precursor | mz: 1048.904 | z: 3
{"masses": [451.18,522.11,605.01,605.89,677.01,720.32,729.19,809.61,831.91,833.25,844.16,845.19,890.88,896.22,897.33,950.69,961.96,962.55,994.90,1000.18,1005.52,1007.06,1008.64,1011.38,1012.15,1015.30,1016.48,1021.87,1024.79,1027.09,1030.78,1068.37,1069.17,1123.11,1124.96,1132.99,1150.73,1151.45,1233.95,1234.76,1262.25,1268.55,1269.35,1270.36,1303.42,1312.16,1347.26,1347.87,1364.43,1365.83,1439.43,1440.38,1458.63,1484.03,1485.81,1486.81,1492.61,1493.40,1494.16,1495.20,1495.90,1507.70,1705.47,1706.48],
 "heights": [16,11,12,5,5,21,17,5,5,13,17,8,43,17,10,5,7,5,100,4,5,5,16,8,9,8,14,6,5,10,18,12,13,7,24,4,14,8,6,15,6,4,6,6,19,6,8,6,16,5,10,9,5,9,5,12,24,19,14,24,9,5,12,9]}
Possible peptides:
* [+304.2071]-THADDYK[+304.2071]PEDLQNISSSIAK[+304.2071] (near certain)
Elemental formula: C119[13C]21H225N29[15N]6O45; Matched intensity: 42%; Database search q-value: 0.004; Observed mass: 3143.690 Da; Stretches of unproven order: T1-D4, P8-E9, L11-Q12, S15-I18
Labelled peaks: 451.18: y1; 522.11: y2; 720.32: b7++; 729.19: b4; 833.25: b9++; 844.16: b5; 845.19: b5 13C; 890.88: b10++; 896.22: y6; 897.33: y6 13C; 1007.06: b6; 1011.38: b12++; 1068.37: b13++; 1124.96: b14++; 1150.73: y15++; 1303.42: b18-NH3++ or b18-H2O++; 1312.16: b18++; 1347.26: b19++; 1364.43: y10; 1439.43: b7; 1440.38: b7 13C; 1705.47: y13; 1706.48: y13 13C

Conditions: The biological material was derived from Bacillus phage SPO1. Experimental condition: material: phage-infected cell lysate; extract: soluble protein after heat treatment (PISA); multiplexed conditions: buffer control, 3′3′-cGAMP 200 µM, 3′3′-cGG 200 µM; heat gradient 48–58 °C. Digest: trypsin. Instrument: Orbitrap Eclipse, CID. Low-resolution MS/MS; allow 0.5 m/z on fragment masses.